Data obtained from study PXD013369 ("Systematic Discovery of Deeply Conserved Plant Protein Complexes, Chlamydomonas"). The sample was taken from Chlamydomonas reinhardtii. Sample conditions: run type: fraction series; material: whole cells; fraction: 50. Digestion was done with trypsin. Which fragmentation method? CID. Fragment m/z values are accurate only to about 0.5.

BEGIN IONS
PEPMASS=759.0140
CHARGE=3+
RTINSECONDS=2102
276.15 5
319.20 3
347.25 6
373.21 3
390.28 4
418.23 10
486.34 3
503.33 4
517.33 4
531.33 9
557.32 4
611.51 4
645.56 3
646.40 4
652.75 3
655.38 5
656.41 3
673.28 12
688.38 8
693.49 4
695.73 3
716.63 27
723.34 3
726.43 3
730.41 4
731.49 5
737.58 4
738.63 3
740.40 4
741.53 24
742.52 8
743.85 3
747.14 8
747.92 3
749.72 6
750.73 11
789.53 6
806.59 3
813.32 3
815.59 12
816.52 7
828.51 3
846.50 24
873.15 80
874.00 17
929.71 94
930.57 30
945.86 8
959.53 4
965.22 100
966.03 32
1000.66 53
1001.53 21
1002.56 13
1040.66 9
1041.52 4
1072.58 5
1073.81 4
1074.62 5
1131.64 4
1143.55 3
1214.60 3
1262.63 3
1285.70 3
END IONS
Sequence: AGFAALDEDEEEEEEPAKPAK
Confidence: confident, 99%
PTMs: none; Calculated mass: 2274.0176 Da; Precursor mass error: +1.1 ppm; Bonds covered: 10 of 20; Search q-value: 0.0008; Measured neutral mass: 2274.020 Da
Assignments:
- y6, 611.51
- y7, 740.40
- y12^2+, 693.49
- y13^2+, 750.73
- y14^2+, 815.59
- y15^2+, 873.15
- y16^2+, 929.71
- y17^2+, 965.22
- y18^2+, 1000.66
- y19^3+, 716.63
- b3, 276.15
- b4, 347.25
- b5, 418.23
- b6, 531.33
- b7, 646.40